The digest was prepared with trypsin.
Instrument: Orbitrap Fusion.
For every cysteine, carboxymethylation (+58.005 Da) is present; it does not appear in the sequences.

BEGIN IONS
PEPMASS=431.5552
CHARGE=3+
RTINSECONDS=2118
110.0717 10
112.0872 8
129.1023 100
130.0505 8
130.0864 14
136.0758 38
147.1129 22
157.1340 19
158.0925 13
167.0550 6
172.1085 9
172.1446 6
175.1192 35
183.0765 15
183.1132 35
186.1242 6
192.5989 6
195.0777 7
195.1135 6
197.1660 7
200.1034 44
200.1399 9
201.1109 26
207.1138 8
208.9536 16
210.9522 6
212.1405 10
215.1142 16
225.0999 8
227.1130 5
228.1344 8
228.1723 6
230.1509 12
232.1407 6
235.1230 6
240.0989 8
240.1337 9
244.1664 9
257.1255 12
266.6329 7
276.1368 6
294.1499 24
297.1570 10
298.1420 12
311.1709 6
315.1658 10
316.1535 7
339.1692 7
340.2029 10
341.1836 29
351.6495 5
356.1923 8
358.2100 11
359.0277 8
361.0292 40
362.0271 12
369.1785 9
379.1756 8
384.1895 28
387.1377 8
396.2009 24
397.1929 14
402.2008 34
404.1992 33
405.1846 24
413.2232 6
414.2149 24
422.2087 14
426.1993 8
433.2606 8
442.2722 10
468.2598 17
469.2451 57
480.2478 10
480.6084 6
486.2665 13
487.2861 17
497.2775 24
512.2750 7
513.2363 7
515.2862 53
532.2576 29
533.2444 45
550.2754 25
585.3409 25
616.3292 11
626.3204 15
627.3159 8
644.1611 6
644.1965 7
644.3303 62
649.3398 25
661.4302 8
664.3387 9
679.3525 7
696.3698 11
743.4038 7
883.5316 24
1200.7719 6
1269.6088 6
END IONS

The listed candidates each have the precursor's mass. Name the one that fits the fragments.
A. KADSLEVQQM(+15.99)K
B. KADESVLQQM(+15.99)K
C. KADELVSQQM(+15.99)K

A, that is, KADSLEVQQM(+15.99)K. Number of matched b and y ions: 11 for A, 7 for B and 7 for C.

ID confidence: 99%
Fragment ions:
y1-H2O	129.1023
y1-NH3	130.0864
y1	147.1129
a2	172.1446
b2-NH3	183.1132
b4-H2O^2	192.5989
b2	200.1399
y2-CH4SO	230.1509
y2-H2O	276.1368
y2	294.1499
b3-H2O	297.1570
b3-NH3	298.1420
b3	315.1658
internal DSL	316.1535
internal VQQ	356.1923
y3-CH4SO	358.2100
b4-H2O	384.1895
b4	402.2008
y3-H2O	404.1992
y3-NH3	405.1846
y3	422.2087
y4-CH4SO	486.2665
b5-H2O	497.2775
b5	515.2862
y4-H2O	532.2576
y4-NH3	533.2444
y4	550.2754
y5-CH4SO	585.3409
b6-H2O	626.3204
b6	644.3303
y5	649.3398
b7	743.4038